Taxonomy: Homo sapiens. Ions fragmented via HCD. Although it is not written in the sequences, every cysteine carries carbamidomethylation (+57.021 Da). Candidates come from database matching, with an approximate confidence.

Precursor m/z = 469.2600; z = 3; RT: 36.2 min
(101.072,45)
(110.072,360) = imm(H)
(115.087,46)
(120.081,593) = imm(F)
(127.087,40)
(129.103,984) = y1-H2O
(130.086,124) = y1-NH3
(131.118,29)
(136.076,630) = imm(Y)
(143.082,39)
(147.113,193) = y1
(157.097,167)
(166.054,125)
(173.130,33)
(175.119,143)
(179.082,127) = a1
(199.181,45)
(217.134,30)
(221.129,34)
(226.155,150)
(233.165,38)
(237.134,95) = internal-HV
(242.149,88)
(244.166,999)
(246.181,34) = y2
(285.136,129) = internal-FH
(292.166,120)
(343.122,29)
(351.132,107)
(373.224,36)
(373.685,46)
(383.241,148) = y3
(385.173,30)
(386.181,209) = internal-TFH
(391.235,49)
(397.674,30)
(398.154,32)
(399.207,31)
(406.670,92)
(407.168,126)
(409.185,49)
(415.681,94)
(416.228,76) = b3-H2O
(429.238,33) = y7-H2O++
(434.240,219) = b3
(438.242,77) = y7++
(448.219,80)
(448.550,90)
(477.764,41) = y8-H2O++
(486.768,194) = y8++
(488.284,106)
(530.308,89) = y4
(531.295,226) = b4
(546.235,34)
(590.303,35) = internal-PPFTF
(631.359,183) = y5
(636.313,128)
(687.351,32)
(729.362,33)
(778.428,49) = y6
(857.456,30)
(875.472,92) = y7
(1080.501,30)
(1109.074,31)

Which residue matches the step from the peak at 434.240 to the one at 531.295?
The interval measures 97.055 and matches proline (P), residue mass 97.053.

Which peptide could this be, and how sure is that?
(+43.01)-YKVPPFTFHVK [0.99]

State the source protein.
Caveolae-associated protein 1 (CAVIN1, Q6NZI2), residues 316 to 326.